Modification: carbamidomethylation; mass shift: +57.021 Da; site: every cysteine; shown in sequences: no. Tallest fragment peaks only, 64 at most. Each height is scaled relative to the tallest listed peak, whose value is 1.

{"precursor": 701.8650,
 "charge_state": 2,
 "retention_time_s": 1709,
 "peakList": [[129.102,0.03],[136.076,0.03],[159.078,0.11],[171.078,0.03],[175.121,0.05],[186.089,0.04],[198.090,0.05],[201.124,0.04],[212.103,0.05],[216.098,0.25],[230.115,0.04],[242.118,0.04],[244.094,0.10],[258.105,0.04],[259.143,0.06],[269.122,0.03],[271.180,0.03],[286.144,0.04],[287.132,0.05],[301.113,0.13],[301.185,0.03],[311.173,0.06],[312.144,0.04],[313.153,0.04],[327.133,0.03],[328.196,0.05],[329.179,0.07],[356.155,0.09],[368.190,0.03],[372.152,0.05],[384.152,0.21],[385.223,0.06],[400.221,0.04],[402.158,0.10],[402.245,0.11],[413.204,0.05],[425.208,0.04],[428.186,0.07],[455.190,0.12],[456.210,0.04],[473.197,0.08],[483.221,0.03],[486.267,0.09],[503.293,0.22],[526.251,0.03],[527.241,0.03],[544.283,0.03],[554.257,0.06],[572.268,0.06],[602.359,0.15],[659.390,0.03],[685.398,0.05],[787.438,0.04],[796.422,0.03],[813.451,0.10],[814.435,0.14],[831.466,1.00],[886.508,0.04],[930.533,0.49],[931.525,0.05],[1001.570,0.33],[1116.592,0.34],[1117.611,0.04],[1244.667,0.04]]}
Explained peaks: 175.121 (y1); 402.245 (y4); 503.293 (y5); 602.359 (y6); 831.466 (y8); 930.533 (y9); 1001.570 (y10); 1116.592 (y11); 1244.667 (y13); 159.078 (b2); 216.098 (b3); 287.132 (b4); 402.158 (b5); 473.197 (b6); 572.268 (b7); 271.180 (y2-NH3); 328.196 (y3-NH3); 385.223 (y4-NH3); 486.267 (y5-NH3); 685.398 (y7-H2O); 813.451 (y8-H2O); 814.435 (y8-NH3); 198.090 (b3-H2O); 269.122 (b4-H2O); 384.152 (b5-H2O); 455.190 (b6-H2O); 554.257 (b7-H2O); 201.124 (internal TV); 212.103 (internal QT-H2O); 230.115 (internal QT); 244.094 (internal GAD); 301.113 (internal GGAD); 329.179 (internal VQT); 400.221 (internal AVQT)
Candidate sequences:
- TGGADAVQTVTGGLR (almost certain)
Mods: none; Cleavages seen: 10 of 14; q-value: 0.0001; Source protein: EH domain containing 4 (EHD4, G1TA48); Location: 15-29; Neutral mass: 1401.715 Da; Order not fixed by the main ion series: T1-G2, Q8-T9, G12-L14

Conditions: The material is from Oryctolagus cuniculus. Experimental condition: strain: paternal line R; material: seminal plasma; extract: 1D SDS-PAGE gel slices, in-gel trypsin digest. Cleaved with trypsin. Recorded on TripleTOF 5600.